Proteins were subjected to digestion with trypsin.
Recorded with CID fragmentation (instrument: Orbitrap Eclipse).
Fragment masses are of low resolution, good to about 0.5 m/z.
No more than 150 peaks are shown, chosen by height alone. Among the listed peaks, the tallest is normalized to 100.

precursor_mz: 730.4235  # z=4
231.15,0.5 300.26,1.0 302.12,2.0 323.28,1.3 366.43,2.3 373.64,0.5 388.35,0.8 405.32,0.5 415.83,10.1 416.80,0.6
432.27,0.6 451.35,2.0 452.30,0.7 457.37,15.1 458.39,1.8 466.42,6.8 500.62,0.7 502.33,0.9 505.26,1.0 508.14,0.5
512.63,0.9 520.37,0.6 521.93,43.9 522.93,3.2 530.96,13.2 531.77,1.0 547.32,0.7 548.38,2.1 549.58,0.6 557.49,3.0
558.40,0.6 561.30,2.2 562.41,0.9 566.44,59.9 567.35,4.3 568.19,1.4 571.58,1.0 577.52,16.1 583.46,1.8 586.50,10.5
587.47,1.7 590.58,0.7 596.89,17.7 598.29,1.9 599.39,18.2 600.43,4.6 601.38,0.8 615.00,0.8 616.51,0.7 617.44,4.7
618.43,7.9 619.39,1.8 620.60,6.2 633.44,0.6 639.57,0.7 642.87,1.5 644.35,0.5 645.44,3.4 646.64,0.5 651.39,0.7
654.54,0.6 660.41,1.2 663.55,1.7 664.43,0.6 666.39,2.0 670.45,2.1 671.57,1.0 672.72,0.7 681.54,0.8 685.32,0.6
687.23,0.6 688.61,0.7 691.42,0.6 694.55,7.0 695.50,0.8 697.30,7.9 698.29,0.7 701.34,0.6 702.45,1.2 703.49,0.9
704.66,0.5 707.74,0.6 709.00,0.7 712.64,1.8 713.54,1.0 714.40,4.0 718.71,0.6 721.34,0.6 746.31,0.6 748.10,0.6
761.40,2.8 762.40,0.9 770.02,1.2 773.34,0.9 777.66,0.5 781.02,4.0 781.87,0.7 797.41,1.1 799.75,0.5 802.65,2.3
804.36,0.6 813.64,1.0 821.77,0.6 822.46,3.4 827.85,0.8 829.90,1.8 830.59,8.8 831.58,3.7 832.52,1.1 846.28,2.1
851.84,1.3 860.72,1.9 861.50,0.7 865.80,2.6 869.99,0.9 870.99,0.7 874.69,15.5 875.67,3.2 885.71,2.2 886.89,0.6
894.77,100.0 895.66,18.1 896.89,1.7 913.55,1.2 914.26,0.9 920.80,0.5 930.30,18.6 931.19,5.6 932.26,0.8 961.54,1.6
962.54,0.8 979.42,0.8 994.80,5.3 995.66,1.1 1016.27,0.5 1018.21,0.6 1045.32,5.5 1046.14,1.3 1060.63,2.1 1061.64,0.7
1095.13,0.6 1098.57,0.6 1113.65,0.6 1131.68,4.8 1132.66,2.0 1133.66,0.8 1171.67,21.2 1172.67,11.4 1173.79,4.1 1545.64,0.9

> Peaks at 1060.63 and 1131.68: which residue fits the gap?
The step is 71.05; alanine (A) has residue mass 71.04 and matches it.

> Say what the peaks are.
y4: 561.30
y6 +TV: 761.40
y10: 1171.67
y10^2: 586.50
y12^2 +SK(tmtpro): 846.28
y13^2 +P: 894.77
y13^3: 596.89
y14^2 +A: 930.30
y15^2 +E: 994.80
y16^2 +T: 1045.32
b3 +(tmtpro)-AEL: 618.43
b5 +LV: 830.59
b5^2: 415.83
b7 +TE: 1060.63
b7^2: 530.96
b8 +A: 1131.68
b8^2: 566.44
b11^2 +PSK(tmtpro): 874.69
y10-H2O^2: 577.52
y13-H2O^2: 885.71
b7-H2O^2: 521.93
y4 isotope: 562.41
b3 isotope: 619.39
y6 isotope: 762.40
b5 isotope: 831.58
b7 isotope: 1061.64
b8 isotope: 1132.66
y10 isotope: 1172.67

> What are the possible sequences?
(tmtpro)-AELLVTEAPSK(tmtpro)PITVTVEEQR
Chance of being right: 0.99
Also possible: none found

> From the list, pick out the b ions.
b3, b5, b7, b8 and b11.